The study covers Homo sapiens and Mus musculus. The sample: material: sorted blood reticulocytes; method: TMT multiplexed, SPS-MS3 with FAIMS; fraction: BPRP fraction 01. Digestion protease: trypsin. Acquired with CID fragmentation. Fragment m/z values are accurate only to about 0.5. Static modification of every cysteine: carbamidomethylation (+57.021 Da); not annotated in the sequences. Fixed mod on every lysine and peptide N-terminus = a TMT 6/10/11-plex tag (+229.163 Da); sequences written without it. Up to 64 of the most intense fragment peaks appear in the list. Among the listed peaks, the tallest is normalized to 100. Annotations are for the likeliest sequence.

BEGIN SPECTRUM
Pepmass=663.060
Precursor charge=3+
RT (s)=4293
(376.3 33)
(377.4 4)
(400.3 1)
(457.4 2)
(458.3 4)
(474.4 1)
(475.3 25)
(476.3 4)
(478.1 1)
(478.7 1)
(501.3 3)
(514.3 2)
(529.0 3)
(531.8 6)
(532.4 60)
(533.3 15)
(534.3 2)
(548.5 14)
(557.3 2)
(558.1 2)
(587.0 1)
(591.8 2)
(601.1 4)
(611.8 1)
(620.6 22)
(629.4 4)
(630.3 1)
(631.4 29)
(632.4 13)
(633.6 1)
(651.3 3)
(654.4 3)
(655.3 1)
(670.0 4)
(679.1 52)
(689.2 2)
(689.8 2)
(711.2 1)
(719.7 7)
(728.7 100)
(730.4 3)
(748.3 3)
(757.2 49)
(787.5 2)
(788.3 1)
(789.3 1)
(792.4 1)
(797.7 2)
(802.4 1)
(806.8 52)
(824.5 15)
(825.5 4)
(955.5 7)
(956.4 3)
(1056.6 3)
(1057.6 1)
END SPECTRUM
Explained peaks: 376.3 [y1]; 377.4 [y1 isotope]; 475.3 [y2]; 476.3 [y2 isotope]; 514.3 [y3-H2O]; 529.0 [b8++]; 532.4 [y3]; 533.3 [y3 isotope]; 548.5 [b9-H2O++]; 591.8 [b10-H2O++]; 601.1 [b10++]; 620.6 [b11-H2O++]; 629.4 [b11++]; 631.4 [y4]; 632.4 [y4 isotope]; 654.4 [b4]; 655.3 [b4 isotope]; 670.0 [b12-H2O++]; 679.1 [b12++]; 728.7 [b13++]; 730.4 [y5]; 757.2 [b14++]; 787.5 [y6]; 788.3 [y6 isotope]; 806.8 [b15++]; 824.5 [b6]; 825.5 [b6 isotope]; 955.5 [b7]; 956.4 [b7 isotope]; 1056.6 [b8]; 1057.6 [b8 isotope]
Best hit: VEPVGLMTGSGVVGVK (99%)
Modifications: only the fixed ones
Formula: C83[13C]8H157N19[15N]2O25S
Explained intensity: 91%
Bonds covered: 10 of 15
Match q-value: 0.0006
Precursor neutral mass: 1986.158 Da
Residues whose order the peaks leave open: V1-V4, G5-L6, G9-S10